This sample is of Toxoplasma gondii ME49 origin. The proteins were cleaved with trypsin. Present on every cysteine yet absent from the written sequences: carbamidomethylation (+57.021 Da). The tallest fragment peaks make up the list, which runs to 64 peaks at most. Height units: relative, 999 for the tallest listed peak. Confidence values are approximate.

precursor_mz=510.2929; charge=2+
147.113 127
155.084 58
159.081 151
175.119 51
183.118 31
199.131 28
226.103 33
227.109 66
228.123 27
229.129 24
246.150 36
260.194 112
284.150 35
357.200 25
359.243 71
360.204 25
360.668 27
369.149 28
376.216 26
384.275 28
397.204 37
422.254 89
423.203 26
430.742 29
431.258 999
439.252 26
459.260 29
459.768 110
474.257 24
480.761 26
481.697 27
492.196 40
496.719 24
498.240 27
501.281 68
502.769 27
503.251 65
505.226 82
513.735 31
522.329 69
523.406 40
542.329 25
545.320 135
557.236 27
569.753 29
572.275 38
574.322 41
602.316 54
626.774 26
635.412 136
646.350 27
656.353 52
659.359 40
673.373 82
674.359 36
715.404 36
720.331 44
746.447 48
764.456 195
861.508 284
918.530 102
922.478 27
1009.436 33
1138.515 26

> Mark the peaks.
147.113 [y1 +K], 260.194 [y2 +L], 522.329 [y4 +YV], 635.412 [y5 +L], 764.456 [y6 +Q[+0.9840]], 861.508 [y7 +P], 431.258 [y7++], 918.530 [y8 +G], 459.768 [y8++], 503.251 [int. PQ[+0.9840]LY], 602.316 [int. PQ[+0.9840]LYV], 715.404 [int. PQ[+0.9840]LYVL]

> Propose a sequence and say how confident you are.
TGPQ[+0.9840]LYVLK
Estimated confidence: 99%
Close rivals: -